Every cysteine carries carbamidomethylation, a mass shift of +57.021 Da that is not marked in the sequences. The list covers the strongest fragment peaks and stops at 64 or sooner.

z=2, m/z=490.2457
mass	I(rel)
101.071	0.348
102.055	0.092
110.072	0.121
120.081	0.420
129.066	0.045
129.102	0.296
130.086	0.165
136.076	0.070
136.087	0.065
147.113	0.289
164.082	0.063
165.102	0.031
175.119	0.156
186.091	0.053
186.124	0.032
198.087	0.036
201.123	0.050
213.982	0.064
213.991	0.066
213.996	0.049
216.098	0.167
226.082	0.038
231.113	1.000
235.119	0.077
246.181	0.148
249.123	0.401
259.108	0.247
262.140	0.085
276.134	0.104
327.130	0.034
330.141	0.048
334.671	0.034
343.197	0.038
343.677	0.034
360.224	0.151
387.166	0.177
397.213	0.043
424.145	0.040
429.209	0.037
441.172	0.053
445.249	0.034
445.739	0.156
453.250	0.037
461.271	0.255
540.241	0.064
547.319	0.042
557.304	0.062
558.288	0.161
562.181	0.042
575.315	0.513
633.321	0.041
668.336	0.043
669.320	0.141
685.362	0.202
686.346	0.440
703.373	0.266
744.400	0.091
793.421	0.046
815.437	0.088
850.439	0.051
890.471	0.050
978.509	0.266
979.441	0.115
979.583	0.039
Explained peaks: 147.113 (y_1), 246.181 (y_2), 360.224 (y_3), 461.271 (y_4), 575.315 (y_5), 703.373 (y_6), 850.439 (y_7), 129.102 (y_1-H2O), 130.086 (y_1-NH3), 343.197 (y_3-NH3), 557.304 (y_5-H2O), 558.288 (y_5-NH3), 685.362 (y_6-H2O), 686.346 (y_6-NH3), 343.677 (y_6-NH3(2+)), 259.108 (b_2-H2O), 387.166 (b_3-H2O), 102.055 (a_1), 249.123 (a_2), 198.087 (internal-NT-H2O), 216.098 (internal-NT), 276.134 (internal-FQ), 330.141 (internal-NTN), 429.209 (internal-NTNV), 101.071 (imm(Q)), 120.081 (imm(F))
ID: EFQNTNVK (99%)
Modifications: none | Theoretical neutral mass: 978.4771 Da | Intensity explained: 59% | Backbone bonds with an ion: 7 of 7 | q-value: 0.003 | Source protein: Glutathione reductase, mitochondrial (GSR, P00390) | Residues: 361-368 | Protein's organism: Homo sapiens | Peptide ends: one end was not made by the enzyme | Residues the ladder does not order: none

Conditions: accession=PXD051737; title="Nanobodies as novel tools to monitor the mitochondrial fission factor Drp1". The sample comes from Homo sapiens. Recorded for this sample: strain: U2OS; material: cell lysate pull-down (bound fraction); extract: nanotrap immunoprecipitation. Proteins were proteolysed with trypsin. The spectra were recorded on Q Exactive HF. The peak lists were processed by MaxQuant, which moves fragments of known charge to their 1+ m/z.